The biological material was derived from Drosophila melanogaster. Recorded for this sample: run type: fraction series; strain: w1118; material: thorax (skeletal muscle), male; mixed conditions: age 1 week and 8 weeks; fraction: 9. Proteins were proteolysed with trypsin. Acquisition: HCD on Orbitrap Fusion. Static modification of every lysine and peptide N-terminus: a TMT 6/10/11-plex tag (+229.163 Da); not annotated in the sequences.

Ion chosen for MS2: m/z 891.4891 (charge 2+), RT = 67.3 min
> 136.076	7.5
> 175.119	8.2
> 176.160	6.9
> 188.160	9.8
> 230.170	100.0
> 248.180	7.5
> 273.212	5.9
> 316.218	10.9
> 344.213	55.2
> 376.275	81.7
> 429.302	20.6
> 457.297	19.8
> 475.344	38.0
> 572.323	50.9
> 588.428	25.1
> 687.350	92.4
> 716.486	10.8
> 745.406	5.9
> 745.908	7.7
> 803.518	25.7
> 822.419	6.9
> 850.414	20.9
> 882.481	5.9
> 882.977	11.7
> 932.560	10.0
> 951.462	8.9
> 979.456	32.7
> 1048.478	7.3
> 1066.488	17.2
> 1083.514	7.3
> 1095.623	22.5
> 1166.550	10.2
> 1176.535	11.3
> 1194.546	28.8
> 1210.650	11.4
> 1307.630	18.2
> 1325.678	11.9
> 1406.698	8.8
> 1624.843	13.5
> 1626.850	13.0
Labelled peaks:
ion	m/z
y1 +K	376.275
y2 +V	475.344
y3 +L	588.428
y4 +Q	716.486
y5 +S	803.518
y6 +E	932.560
y7 +Y	1095.623
y8 +D	1210.650
y9 +D	1325.678
b1 +N	344.213
b2 +I	457.297
b3 +D	572.323
b4 +D	687.350
b5 +Y	850.414
b6 +E	979.456
b7 +S	1066.488
b8 +Q	1194.546
b9 +L	1307.630
b10 +V	1406.698
b7-H2O	1048.478
b8-H2O	1176.535
a1	316.218
a2	429.302
a5	822.419
a6	951.462
a8	1166.550
prec-H2O++	882.481
prec-NH3++	882.977
Imm-Y	136.076
tag ion	230.170
Suggested sequence: NIDDYESQLVK
Reliability: 0.99
Competing matches: none in contention
Elemental formula: C73[13C]8H130N16[15N]2O26; Matched intensity: 90%; Backbone bonds with an ion: 10 of 10; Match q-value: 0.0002; Source protein: cAMP-dependent protein kinase type II regulatory subunit (Pka-R2, P81900); Protein positions: 355-365; Organism: Drosophila melanogaster; Measured neutral mass: 1780.964 Da; Order not fixed by the main ion series: none